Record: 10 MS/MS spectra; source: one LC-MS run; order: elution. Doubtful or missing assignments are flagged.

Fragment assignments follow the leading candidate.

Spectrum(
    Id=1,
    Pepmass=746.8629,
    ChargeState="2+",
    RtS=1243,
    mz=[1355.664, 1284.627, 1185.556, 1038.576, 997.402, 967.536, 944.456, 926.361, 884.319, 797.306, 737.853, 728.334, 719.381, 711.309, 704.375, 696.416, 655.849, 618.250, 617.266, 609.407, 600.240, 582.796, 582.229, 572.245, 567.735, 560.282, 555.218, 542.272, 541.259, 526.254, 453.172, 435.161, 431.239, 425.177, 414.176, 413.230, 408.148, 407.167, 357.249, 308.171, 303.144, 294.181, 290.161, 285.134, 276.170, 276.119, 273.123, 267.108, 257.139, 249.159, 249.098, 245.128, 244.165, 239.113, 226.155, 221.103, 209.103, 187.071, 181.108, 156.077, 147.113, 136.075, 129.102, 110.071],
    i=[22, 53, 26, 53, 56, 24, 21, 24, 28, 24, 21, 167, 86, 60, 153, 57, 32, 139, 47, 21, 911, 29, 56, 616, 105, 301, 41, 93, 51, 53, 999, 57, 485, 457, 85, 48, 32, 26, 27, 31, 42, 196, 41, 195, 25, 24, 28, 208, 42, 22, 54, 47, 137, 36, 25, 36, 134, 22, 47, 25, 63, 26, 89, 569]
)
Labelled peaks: y1+ +K = 147.113; y5+ = 609.407; y10+ = 1185.556; y11+ +V = 1284.627; y12+ +A = 1355.664; b2+ +HA = 209.103; b3+ +V = 308.171; b8+ = 884.319; b9+ +I = 997.402; b10++ +H = 567.735; b11++ +V = 617.266; y1-H2O+ = 129.102; b3-H2O+ = 290.161; a2+ = 181.108; precursor-H2O++ = 737.853; Imm-H = 110.071
What it could be:
* HAVEGDC[Carbamidomethyl]DIHVLK 90%
Modified residues: carbamidomethylation on C7

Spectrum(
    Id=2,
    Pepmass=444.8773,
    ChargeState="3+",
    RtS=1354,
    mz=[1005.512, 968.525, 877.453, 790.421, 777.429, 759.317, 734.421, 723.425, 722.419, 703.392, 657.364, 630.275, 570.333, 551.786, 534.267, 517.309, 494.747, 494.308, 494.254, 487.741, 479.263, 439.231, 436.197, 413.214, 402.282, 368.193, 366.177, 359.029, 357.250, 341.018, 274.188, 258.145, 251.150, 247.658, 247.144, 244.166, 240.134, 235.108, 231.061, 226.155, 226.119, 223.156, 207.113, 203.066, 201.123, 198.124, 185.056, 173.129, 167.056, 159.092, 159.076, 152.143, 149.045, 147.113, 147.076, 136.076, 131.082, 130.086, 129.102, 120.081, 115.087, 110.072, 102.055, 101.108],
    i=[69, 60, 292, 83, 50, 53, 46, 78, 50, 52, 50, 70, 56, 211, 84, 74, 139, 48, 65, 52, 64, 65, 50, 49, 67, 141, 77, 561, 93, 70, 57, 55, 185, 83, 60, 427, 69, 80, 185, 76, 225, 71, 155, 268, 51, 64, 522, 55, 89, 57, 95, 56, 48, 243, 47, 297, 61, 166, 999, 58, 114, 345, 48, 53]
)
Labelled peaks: y1+ +K = 147.113; y3+ +RV = 402.282; y4+ +D = 517.309; y5+ +W = 703.392; y6+ +S = 790.421; y7+ +S = 877.453; y7++ = 439.231; y8+ +Q = 1005.512; y9++ +P = 551.786; y9+++ = 368.193; b2+ +DD = 231.061; y1-H2O+ = 129.102; y1-NH3+ = 130.086; y8-H2O++ = 494.254; y8-NH3++ = 494.747; a2+ = 203.066; Imm-K = 101.108; Imm-W = 159.092
What it could be:
* DDPQSSWDRVK 99%
Modified residues: none

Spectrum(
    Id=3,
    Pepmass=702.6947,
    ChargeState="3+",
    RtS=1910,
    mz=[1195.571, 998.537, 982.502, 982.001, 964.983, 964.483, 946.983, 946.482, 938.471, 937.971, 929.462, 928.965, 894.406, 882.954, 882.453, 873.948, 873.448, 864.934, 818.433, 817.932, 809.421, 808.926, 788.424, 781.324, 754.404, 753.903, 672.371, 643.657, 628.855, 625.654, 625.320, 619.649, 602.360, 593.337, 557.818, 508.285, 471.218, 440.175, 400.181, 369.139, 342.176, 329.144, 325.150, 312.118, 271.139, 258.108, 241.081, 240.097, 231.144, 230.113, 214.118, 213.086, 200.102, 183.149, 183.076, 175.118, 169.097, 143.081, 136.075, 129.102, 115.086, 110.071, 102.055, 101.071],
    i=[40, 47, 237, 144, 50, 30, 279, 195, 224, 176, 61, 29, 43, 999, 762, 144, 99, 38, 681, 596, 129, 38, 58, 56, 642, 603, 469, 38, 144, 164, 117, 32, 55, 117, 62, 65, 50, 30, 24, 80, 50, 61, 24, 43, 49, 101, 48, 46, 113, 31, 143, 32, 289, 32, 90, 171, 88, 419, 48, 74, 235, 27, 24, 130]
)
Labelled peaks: y1+ +R = 175.118; y6+ = 602.360; y8+ +GE = 788.424; y10++ +AR = 508.285; y11++ +V = 557.818; y12++ +A = 593.337; y13++ +A = 628.855; y14++ +S = 672.371; y15++ +Y = 753.903; y16++ +Q = 817.932; y17++ +E = 882.453; y18++ +Q = 946.482; y19++ +A = 982.001; b2+ +AA = 143.081; b3+ +A = 214.118; b4+ +Q = 342.176; b5+ +E = 471.218; y10-NH3+ = 998.537; y16-H2O++ = 808.926; y16-NH3++ = 809.421; y17-H2O++ = 873.448; y17-NH3++ = 873.948; y18-NH3++ = 937.971; b4-NH3+ = 325.150; a2+ = 115.086; AQ internal = 200.102; SAA internal = 230.113; QE-H2O internal = 240.097; QE internal = 258.108; AAQ internal = 271.139; AQE internal = 329.144; AAQE internal = 400.181; Imm-Q = 101.071; Imm-E = 102.055; Imm-Y = 136.075; y15++ isotope = 754.404; y16++ isotope = 818.433; y17++ isotope = 882.954; y18-NH3++ isotope = 938.471; y18++ isotope = 946.983; y19++ isotope = 982.502
What it could be:
* AAAQEQYSAAVARGESAGLVR via the M+1 peak 90%
Modified residues: none

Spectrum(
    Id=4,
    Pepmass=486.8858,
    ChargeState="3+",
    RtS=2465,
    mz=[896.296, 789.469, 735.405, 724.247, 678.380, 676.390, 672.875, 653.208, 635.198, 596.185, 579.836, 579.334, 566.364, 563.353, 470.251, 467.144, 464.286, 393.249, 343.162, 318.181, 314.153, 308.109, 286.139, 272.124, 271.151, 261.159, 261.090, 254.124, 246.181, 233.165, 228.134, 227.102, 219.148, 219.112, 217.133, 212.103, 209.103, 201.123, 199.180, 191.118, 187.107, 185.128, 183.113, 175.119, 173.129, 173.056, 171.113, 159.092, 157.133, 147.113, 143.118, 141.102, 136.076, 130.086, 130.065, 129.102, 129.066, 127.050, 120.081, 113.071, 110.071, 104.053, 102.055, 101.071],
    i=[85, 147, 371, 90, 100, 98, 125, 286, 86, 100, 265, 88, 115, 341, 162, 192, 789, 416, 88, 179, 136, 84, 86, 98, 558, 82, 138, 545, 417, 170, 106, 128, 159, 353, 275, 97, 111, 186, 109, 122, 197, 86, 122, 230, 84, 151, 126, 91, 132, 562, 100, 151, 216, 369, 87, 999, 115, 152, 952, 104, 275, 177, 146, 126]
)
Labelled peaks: y1+ +K = 147.113; y2+ +V = 246.181; y3+ +F = 393.249; y4+ +A = 464.286; y5+ +V = 563.353; y6+ +D = 678.380; y7+ +G = 735.405; b3+ +C[Cysteinyl]LM = 467.144; b4+ +E = 596.185; b5+ +G = 653.208; b6+ +A = 724.247; b8+ +GD = 896.296; y1-H2O+ = 129.102; y1-NH3+ = 130.086; b5-H2O+ = 635.198; a2+ = 308.109; GDV internal = 272.124; DVA internal = 286.139; VAF internal = 318.181; AGDV internal = 343.162; Imm-E = 102.055; Imm-M = 104.053; Imm-F = 120.081
What it could be:
* C[Cysteinyl]LMEGAGDVAFVK 85%
Modified residues: cysteinylation on C1

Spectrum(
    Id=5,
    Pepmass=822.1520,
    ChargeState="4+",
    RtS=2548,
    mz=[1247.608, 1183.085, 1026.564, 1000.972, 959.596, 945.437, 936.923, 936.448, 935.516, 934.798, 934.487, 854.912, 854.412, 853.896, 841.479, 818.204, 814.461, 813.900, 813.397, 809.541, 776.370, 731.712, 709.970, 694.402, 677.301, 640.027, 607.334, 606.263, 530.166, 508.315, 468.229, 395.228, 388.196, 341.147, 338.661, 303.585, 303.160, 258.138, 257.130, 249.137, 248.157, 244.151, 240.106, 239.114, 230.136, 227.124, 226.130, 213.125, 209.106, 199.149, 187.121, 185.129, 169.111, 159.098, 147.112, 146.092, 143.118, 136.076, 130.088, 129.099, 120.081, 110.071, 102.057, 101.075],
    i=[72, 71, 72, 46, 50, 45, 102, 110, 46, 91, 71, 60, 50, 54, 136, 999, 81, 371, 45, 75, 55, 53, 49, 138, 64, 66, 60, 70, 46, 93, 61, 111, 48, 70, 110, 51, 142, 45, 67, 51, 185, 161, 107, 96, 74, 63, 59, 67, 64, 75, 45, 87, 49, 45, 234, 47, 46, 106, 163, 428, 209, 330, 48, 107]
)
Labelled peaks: y1+ +K = 147.112; y2+ +T = 248.157; y3+ +F = 395.228; y4+ +L = 508.315; y6+ +SV = 694.402; y7+ +F = 841.479; y9+ +GQ = 1026.564; y1-NH3+ = 130.088; b2-H2O+ = 239.114; b3-NH3+ = 341.147; b4-H2O+ = 468.229; b5-NH3+ = 606.263; b6-NH3+ = 677.301; b6-H2O++ = 338.661; b7-NH3+ = 776.370; b7-H2O++ = 388.196; Imm-H = 110.071; Imm-F = 120.081
What it could be:
* QQTQHAVEGDC[Carbamidomethyl]DIHVLK[Carbamidomethyl]QDGQFSVLFTK 20%
* QQTQHAVEGDC[Carbamidomethyl]DIH[Carbamidomethyl]VLKQDGQFSVLFTK 10%
Too few site-determining ions to place the modification firmly.

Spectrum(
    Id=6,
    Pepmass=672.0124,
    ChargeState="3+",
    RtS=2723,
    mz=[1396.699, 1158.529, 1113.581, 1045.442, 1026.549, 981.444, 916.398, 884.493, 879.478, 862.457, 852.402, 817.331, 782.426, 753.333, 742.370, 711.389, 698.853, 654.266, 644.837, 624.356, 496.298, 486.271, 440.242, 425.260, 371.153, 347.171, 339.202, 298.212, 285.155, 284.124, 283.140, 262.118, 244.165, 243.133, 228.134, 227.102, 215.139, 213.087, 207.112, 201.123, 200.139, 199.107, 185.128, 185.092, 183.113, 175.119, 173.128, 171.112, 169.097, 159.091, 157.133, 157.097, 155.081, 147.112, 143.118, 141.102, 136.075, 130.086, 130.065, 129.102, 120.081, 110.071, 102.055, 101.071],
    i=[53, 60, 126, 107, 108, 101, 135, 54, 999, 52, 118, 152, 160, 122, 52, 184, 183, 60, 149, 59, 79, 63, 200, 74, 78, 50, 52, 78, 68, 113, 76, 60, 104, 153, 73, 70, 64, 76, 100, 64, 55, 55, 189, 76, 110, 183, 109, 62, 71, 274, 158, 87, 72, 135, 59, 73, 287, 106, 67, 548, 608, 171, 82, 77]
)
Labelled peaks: y1+ +R = 175.119; y3+ +HL = 425.260; y4+ +A = 496.298; y5+ +Q = 624.356; y6+ +S = 711.389; y7+ +A = 782.426; y8+ +P = 879.478; y8++ = 440.242; y9+ +F = 1026.549; y10+ +S = 1113.581; y13+ +PGQ[Deamidated] = 1396.699; y13++ = 698.853; y14++ +S = 742.370; b2+ +VG = 157.097; y8-NH3+ = 862.457; a2+ = 129.102; PA-CO internal = 141.102; GL-CO internal = 143.118; PG internal = 155.081; PA internal = 169.097; GL internal = 171.112; SP internal = 185.092; LN-CO internal = 200.139; LN internal = 228.134; NF internal = 262.118; PGQ[Deamidated] internal = 284.124; GLN internal = 285.155; SPGQ[Deamidated] internal = 371.153; Imm-Q = 101.071; Imm-H = 110.071; Imm-F = 120.081
What it could be:
* VGLNFSPGQ[Deamidated]SFPASQAHLR 95%
Modified residues: deamidation on Q9

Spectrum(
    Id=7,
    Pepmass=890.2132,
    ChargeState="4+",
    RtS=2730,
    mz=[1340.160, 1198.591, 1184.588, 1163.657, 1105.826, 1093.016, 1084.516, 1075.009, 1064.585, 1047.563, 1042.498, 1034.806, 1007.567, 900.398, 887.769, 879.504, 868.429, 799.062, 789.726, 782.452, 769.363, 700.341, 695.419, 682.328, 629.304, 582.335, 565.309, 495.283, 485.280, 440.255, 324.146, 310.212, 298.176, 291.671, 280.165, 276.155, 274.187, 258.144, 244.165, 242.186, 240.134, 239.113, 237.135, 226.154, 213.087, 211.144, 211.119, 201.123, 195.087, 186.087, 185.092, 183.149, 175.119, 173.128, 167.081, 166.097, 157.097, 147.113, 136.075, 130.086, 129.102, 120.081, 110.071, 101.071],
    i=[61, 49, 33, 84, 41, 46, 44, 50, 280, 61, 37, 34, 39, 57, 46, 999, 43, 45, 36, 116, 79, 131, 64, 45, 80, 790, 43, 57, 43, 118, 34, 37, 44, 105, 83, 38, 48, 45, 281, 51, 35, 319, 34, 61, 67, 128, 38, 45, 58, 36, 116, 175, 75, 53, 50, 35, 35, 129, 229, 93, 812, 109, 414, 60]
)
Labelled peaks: y1+ +R = 175.119; y2+ +V = 274.187; y5+ +GGP = 485.280; y6+ +P = 582.335; y6++ = 291.671; y7+ +I = 695.419; y8+ +S = 782.452; y9+ +P = 879.504; y9++ = 440.255; y10+ +Q = 1007.567; y11+ +G = 1064.585; y12+ +V = 1163.657; b2+ +HT = 239.113; b6+ = 629.304; b7+ +A = 700.341; b8+ +S[Dehydrated] = 769.363; b9+ +V = 868.429; b18++ = 900.398; b21++ +VGK = 1042.498; b22++ +T = 1093.016; b24+++ +PI = 799.062; b27++ +VGQ = 1340.160; y6-NH3+ = 565.309; y10-H2O++ = 495.283; y11-NH3+ = 1047.563; b7-H2O+ = 682.328; a2+ = 211.119; GV-CO internal = 129.102; GV internal = 157.097; PS-H2O internal = 167.081; SI-CO internal = 173.128; PI-CO internal = 183.149; PS internal = 185.092; GQ internal = 186.087; SI internal = 201.123; PI internal = 211.144; HV internal = 237.135; VAS[Dehydrated] internal = 240.134; PSI-H2O internal = 280.165; PSI internal = 298.176; PIV internal = 310.212; Imm-Q = 101.071; Imm-H = 110.071; Imm-F = 120.081
What it could be:
* HTFSGVAS[Dehydrated]VESSSGEAFHVGKTPIVGQPSIPGGPVR 40%
* HTFSGVASVES[Dehydrated]SSGEAFHVGKTPIVGQPSIPGGPVR 15%
* HTFSGVASVE[Dehydrated]SSSGEAFHVGKTPIVGQPSIPGGPVR 10%
* HTFSGVASVESS[Dehydrated]SGEAFHVGKTPIVGQPSIPGGPVR 5%
Too few site-determining ions to place the modification firmly.

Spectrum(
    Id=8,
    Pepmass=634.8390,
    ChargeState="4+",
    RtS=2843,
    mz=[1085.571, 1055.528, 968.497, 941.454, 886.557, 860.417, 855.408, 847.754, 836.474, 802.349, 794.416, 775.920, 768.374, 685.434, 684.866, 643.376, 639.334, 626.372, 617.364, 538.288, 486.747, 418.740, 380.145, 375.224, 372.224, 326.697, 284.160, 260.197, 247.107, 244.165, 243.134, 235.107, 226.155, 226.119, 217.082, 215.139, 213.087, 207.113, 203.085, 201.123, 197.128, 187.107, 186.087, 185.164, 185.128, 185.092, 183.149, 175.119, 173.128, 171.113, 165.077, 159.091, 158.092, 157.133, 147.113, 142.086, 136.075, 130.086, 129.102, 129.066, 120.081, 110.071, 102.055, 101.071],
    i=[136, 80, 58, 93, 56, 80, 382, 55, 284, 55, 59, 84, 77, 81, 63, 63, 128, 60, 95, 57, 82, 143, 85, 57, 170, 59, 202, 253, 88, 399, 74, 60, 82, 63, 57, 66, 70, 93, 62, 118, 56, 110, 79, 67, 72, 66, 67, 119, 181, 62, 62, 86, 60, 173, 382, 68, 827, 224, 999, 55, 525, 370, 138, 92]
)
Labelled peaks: y1+ +K = 147.113; y2+ +L = 260.197; y3+ +D = 375.224; y4+ +Y = 538.288; y5+ +T = 639.334; y6+ +E = 768.374; y7+ +S = 855.408; y8+ +I = 968.497; y9+ +S = 1055.528; b9++ = 486.747; b10+ +L = 1085.571; b12++ +PK[Carboxymethyl] = 684.866; y1-H2O+ = 129.102; y1-NH3+ = 130.086; b14-H2O++ = 775.920; TYD internal = 380.145; Imm-E = 102.055; Imm-H = 110.071; Imm-Y = 136.075
What it could be:
* KYASSANLHLPK[Carboxymethyl]LSISETYDLK 70%

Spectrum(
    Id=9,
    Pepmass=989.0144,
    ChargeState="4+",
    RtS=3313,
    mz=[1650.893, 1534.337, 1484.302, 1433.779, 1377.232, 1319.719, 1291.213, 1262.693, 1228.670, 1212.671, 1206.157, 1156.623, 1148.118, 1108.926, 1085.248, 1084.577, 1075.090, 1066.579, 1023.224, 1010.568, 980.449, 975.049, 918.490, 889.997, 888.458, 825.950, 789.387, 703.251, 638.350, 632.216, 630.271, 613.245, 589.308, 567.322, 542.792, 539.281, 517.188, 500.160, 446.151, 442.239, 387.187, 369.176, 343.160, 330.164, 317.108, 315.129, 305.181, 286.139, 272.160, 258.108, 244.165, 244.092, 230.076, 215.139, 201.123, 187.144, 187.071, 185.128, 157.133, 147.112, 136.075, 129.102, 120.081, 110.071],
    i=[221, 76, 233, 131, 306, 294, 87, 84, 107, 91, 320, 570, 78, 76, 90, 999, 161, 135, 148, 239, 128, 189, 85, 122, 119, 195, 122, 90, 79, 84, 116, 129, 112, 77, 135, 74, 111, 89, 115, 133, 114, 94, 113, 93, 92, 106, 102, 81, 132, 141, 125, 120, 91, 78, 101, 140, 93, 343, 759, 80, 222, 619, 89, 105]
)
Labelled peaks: y1+ +K = 147.112; y3+ +GT = 305.181; y4+ +H = 442.239; y5+ +F = 589.308; y7+ +AE = 789.387; y8+ +V = 888.458; y10+ +PV = 1084.577; y10++ = 542.792; y11+ +K = 1212.671; y15+ = 1650.893; y15++ = 825.950; y16++ +K = 889.997; y18++ +GL = 975.049; y19++ +A = 1010.568; y20++ +E = 1075.090; y21++ +Y = 1156.623; y22++ +V = 1206.157; y23++ +L = 1262.693; y24++ +G = 1291.213; y25++ +G = 1319.719; y26++ +D = 1377.232; y26+++ = 918.490; y27++ +L = 1433.779; y28++ +T = 1484.302; b2+ +AI = 185.128; b3+ +S = 272.160; b4+ +N[Deamidated] = 387.187; b6+ +NE = 630.271; y1-H2O+ = 129.102; y21-NH3++ = 1148.118; b4-H2O+ = 369.176; b6-NH3+ = 613.245; a2+ = 157.133; a3+ = 244.165; AD internal = 187.071; TL-CO internal = 187.144; IS internal = 201.123; TL internal = 215.139; N[Deamidated]N internal = 230.076; NE internal = 244.092; ADA internal = 258.108; DAV internal = 286.139; NEA internal = 315.129; SN[Deamidated]N internal = 317.108; TLD internal = 330.164; LDGG internal = 343.160; SN[Deamidated]NE internal = 446.151; PNNLK internal = 567.322; Imm-H = 110.071; Imm-F = 120.081; Imm-Y = 136.075
What it could be:
* AISN[Deamidated]NEADAVTLDGGLVYEAGLKPNNLKPVVAEFHGTK 95%
Modified residues: deamidation on N4

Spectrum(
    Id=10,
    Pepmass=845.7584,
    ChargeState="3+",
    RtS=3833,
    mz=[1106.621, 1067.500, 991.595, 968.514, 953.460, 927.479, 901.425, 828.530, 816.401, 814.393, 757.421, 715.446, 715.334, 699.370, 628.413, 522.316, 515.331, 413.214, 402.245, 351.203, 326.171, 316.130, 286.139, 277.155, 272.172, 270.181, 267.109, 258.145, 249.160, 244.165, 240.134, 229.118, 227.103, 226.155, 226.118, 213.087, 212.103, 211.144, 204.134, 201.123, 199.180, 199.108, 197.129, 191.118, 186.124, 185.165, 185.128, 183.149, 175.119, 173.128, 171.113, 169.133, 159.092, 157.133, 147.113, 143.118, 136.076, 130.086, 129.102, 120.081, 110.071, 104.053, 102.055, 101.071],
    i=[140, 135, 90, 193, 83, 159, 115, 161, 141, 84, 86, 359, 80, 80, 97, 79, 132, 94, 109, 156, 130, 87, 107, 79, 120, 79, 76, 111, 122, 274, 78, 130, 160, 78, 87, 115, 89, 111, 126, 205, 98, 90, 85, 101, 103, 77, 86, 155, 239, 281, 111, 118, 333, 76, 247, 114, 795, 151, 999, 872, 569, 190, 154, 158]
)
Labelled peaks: no assignments
What it could be: no reliable match

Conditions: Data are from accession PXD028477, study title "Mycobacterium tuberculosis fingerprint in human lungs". Species in the dataset: Homo sapiens and Mycobacterium tuberculosis H37Rv. Sample details: material: exhaled breath condensate; extract: total protein, trypsin digest. The protease here was trypsin. Source instrument: Q Exactive HF-X.